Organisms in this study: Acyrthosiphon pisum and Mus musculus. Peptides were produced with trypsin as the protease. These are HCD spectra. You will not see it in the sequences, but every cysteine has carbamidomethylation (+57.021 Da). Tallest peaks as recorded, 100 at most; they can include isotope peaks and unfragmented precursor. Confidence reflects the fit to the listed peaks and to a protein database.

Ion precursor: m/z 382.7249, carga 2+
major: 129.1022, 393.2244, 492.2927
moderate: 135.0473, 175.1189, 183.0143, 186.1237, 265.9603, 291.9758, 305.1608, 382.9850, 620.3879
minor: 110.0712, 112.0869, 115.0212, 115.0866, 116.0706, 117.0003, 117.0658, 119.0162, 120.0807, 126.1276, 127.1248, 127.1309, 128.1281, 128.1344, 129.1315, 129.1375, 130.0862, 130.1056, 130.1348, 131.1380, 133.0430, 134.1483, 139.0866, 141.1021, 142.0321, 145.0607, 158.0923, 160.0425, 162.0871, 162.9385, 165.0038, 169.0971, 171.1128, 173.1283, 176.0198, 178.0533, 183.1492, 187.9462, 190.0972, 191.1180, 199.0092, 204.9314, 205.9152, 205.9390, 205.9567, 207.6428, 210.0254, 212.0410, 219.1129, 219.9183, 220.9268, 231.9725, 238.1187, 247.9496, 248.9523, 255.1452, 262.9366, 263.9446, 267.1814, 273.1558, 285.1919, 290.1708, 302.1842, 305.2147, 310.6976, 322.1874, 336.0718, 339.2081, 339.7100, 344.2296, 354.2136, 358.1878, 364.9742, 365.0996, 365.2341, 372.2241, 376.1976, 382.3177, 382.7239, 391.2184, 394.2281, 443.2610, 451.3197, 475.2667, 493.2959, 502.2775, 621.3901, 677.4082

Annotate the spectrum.
y1+: 175.1189
y2+: 322.1874
y3+: 393.2244
y4+: 492.2927
y5+: 620.3879
y5++: 310.6976
y6+: 677.4082
y6++: 339.2081
b2+: 145.0607
b3+: 273.1558
b4+: 372.2241
b5+: 443.2610
y1-NH3+: 158.0923
y2-NH3+: 305.1608
y3-NH3+: 376.1976
y4-NH3+: 475.2667
y5-NH3++: 302.1842
b3-H2O+: 255.1452
b4-H2O+: 354.2136
a2+: 117.0658
a4+: 344.2296
precursor++: 382.7239
internal-VA: 171.1128
internal-GK: 186.1237
internal-AF-CO: 191.1180
internal-AF: 219.1129
internal-GKV: 285.1919
Imm-R-NH3: 112.0869
Imm-F: 120.0807
y6++ isotope: 339.7100
y3+ isotope: 394.2281
y4+ isotope: 493.2959
y5+ isotope: 621.3901

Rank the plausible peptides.
SGKVAFR (confidence 99%)